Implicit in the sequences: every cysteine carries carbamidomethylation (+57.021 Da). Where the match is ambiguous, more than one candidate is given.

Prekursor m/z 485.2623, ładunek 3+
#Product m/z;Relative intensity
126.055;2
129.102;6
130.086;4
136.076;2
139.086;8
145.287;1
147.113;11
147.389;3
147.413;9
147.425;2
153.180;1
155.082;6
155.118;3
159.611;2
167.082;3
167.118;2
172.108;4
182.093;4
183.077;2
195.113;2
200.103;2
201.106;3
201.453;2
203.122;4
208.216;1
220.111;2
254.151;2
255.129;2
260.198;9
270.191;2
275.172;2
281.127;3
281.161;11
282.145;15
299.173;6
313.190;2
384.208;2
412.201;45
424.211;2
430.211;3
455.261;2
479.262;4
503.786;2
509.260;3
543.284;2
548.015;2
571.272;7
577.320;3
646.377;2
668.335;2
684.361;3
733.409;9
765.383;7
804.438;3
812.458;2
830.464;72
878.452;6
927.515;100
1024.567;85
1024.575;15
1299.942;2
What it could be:
* QAVMPPPSKEEIK: 99%
Modified residues: none
Formula: C64H108N16O20S
Theoretical neutral mass: 1452.7647 Da
Error: +0.3 ppm
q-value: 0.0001
From protein: MICOS complex subunit (LOC113492951, A0A7E5VE27)
Organism: Trichoplusia ni
Residues whose order the peaks leave open: Q1-A2, K9-E11
Explained peaks: y8 at 927.52 | y9 at 1024.57 | y7 at 830.46 | b4-H2O at 412.20 | b3-NH3 at 282.15 | y1 at 147.11 | b3-H2O at 281.16 | y2 at 260.20 | y6 at 733.41 | internal-PSKEE at 571.27 | y1-H2O at 129.10 | b3 at 299.17 | y1-NH3 at 130.09 | a2 at 172.11 | precursor-H2O^3 at 479.26 | b2-H2O at 182.09 | b4 at 430.21 | internal-PSKEEI at 684.36 | y7-H2O at 812.46 | y9-H2O^2 at 503.79 | y5 at 646.38 | b2 at 200.10 | internal-PP-CO at 167.12 | internal-PP at 195.11 | b2-NH3 at 183.08

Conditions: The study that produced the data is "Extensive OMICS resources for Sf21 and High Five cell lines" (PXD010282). The study covers Spodoptera frugiperda and Trichoplusia ni. Sample details: strain: High Five; material: cells; extract: tryptic peptides, high pH reversed-phase prefractionated; method: MaxQuant Andromeda peak list, HCD FTMS. The digesting enzyme was trypsin. Multiply charged fragments may be listed at their singly charged m/z, since the data were charge-deconvoluted.